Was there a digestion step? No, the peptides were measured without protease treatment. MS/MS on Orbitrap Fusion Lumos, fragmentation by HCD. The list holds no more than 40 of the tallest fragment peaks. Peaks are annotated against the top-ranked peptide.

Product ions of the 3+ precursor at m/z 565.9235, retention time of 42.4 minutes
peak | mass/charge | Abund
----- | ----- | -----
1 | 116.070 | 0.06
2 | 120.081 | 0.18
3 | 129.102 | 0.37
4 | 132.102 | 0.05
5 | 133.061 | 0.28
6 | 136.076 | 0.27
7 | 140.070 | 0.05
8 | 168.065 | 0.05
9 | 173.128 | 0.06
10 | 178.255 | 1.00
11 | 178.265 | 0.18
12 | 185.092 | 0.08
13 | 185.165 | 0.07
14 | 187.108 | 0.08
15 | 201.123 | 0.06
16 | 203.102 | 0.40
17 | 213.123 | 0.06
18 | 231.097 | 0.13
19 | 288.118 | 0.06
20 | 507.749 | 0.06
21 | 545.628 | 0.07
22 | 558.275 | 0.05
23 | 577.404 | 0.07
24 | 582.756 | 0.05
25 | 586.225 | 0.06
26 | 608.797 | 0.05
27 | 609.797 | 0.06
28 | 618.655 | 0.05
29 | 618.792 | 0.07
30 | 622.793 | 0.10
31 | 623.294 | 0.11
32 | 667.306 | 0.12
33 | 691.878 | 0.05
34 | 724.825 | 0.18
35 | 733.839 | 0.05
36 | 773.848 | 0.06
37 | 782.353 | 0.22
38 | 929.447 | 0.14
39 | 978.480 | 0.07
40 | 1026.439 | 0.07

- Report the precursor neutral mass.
  Evaluating 3 × (m/z − 1.00728) gives 1694.749 Da.

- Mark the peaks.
  imm. F	120.081
y1	133.061
a2	203.102
b2	231.097
b3	288.118
b10^2+	558.275
b11^2+	622.793
b11^2+ iso1	623.294
b14^2+	782.353
b9	978.480

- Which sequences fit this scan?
  - TEGLHGFHVHEFGDN (prob. 99%)

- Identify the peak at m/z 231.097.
  The signal at m/z 231.097 corresponds to b2, namely the first 2 residues (TE), charge 1+.

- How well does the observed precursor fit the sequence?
  The theoretical m/z is 565.9219, which gives an error of +2.9 ppm.